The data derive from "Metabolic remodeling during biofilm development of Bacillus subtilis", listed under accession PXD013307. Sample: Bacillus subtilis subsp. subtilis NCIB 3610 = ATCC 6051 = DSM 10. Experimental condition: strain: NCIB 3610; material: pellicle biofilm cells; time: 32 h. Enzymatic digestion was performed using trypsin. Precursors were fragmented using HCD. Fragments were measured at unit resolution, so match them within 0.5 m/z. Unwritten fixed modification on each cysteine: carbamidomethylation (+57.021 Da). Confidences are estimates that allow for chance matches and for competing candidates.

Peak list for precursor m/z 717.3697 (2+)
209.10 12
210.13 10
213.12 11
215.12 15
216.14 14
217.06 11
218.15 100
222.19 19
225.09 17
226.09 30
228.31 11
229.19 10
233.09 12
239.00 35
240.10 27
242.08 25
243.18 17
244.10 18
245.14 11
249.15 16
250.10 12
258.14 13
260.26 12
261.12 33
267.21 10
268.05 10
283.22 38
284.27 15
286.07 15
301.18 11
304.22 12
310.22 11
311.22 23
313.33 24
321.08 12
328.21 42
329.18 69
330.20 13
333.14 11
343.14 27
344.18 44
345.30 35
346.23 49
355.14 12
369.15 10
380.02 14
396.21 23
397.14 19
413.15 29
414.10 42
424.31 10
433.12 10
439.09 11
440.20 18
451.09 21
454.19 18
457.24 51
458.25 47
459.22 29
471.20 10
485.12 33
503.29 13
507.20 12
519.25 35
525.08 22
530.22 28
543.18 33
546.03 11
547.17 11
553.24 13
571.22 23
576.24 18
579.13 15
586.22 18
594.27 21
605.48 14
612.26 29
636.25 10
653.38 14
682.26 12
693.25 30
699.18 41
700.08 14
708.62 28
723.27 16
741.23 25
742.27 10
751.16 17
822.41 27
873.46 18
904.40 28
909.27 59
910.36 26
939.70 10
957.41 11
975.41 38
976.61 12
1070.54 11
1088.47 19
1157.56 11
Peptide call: (pyro)-QLGDKSEYALQAK [0.99]
Modifications: cyclisation to pyroglutamate on the N-terminus
Molecular formula: C63H100N16O22
Matched intensity: 32%
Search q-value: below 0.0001
From protein: Bifunctional protein GlmU (glmU, A0A6M4JBW5)
Location: 63-75
Protein's organism: Bacillus subtilis
Observed mass: 1432.725 Da
Residues whose order the peaks leave open: Q1-L2, G3-D4, A12-K13
Fragment annotation:
y2: 218.15
y3: 346.23
y5: 530.22
y6: 693.25
y7: 822.41
y8: 909.27
y9^2: 519.25
y11^2: 605.48
b2: 225.09
b5: 525.08
b6: 612.26
b7: 741.23
b8: 904.40
b9: 975.41
b10: 1088.47
y3-H2O: 328.21
b4-NH3: 380.02
b5-H2O: 507.20
b6-H2O: 594.27
b7-H2O: 723.27
b9-H2O: 957.41
b10-H2O: 1070.54
a4: 369.15
b7 13C: 742.27
y8 13C: 910.36
b9 13C: 976.61